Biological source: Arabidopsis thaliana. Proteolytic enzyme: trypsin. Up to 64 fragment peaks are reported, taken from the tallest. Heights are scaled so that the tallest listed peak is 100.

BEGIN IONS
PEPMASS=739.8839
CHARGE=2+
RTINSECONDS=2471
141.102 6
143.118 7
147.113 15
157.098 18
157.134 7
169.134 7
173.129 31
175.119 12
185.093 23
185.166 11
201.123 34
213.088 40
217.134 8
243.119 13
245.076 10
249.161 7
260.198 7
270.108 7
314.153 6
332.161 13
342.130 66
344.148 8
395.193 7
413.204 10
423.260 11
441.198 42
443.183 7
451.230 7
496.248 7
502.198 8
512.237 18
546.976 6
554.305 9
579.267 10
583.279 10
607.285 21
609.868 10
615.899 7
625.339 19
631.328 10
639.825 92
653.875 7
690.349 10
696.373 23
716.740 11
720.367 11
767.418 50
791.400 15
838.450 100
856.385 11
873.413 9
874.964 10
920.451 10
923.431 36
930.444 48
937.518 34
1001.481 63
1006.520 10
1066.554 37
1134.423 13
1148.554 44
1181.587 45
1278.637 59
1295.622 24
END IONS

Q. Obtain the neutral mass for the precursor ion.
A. The expression (m/z − 1.00728) × 2 evaluates to 1477.753 Da.

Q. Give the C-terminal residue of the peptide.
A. Lysine (K).

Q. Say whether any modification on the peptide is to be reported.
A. No, none.

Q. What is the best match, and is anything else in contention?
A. VTPDEVAAAAMYLK
Match probability: 99%
Alternatives: -

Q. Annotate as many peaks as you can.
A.
147.113 y1
260.198 y2
423.260 y3
554.305 y4
625.339 y5
696.373 y6
767.418 y7
838.450 y8
937.518 y9
1066.554 y10
1181.587 y11
1278.637 y12
639.825 y12++
690.349 y13++
201.123 b2
413.204 b4
395.193 b4-H2O
173.129 a2
185.093 internal PD-CO
213.088 internal PD
245.076 internal DE
342.130 internal PDE
344.148 internal DEV
441.198 internal PDEV
512.237 internal PDEVA

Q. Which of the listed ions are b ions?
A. b2 and b4.

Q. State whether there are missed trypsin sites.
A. Missed cleavages: none.

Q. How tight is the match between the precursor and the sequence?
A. Expected m/z 739.8816; deviation +3.1 ppm.